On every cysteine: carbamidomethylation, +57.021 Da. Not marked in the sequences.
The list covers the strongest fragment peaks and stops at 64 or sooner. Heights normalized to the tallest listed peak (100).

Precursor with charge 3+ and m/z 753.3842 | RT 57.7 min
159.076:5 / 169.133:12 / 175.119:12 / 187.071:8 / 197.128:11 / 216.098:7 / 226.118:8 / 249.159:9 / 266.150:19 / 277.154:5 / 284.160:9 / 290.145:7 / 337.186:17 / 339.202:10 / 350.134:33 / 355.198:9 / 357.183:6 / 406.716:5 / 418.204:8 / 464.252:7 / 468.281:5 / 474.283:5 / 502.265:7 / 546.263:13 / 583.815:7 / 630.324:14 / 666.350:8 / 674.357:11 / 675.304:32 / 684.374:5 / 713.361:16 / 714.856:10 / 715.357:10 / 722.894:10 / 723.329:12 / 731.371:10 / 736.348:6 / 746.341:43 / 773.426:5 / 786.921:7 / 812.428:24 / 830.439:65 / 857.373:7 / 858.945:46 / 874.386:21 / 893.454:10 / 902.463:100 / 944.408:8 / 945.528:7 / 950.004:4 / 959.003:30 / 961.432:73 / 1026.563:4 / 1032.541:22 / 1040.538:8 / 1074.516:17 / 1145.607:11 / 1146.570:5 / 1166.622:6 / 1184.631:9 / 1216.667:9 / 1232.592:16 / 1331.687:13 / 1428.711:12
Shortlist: {"PQLYQTVPVSAISQAEQQDR": 0.99}
Mods: none
Chemical formula: C97H156N28O34
Theoretical neutral mass: 2257.1339 Da
Share of listed intensity explained: 55%
Bonds covered: 15 of 19
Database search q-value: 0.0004
Measured neutral mass: 2257.131 Da
Residues whose order the peaks leave open: P1-Q2, P8-V9, S10-A11, S13-Q14
Fragment assignments: y8 961.432, b7 830.439, y6 746.341, y5 675.304, b7-H2O 812.428, internal PVS-H2O 266.150, y9 1074.516, y11 1232.592, b6-H2O 713.361, b5 630.324, y4 546.263, y1 175.119, internal VP-CO 169.133, y13 1428.711, internal VP 197.128, b3 339.202, y13 2+ 13C 715.357, b6 731.371, y13 2+ 714.856, b11 1184.631, internal PVSA 355.198, internal LY-CO 249.159, internal PVS 284.160, y3 418.204, b2 226.118, y8-NH3 944.408, y7-NH3 857.373, b4 502.265, y2 290.145, internal SQ 216.098, b11-H2O 1166.622, internal LY 277.154, internal SA 159.076, internal PVSAI 468.281, b9 1026.563

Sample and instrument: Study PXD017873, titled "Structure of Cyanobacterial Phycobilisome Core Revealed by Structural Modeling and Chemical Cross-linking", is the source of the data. The sample analysed here came from Synechocystis sp. PCC 6803 substr. GT-S. The study aims to model the structure of the cyanobacterial phycobilisome core and its coupling to the photosystems. Isolated phycobilisome core preparations were cross-linked with an isotope-coded cross-linker, and the cross-links were identified by mass spectrometry. The cross-link restraints were combined with homology modeling. Sample details: treatment: BS3 chemical cross-linking. Digestion was done with trypsin. Source instrument: Q Exactive HF.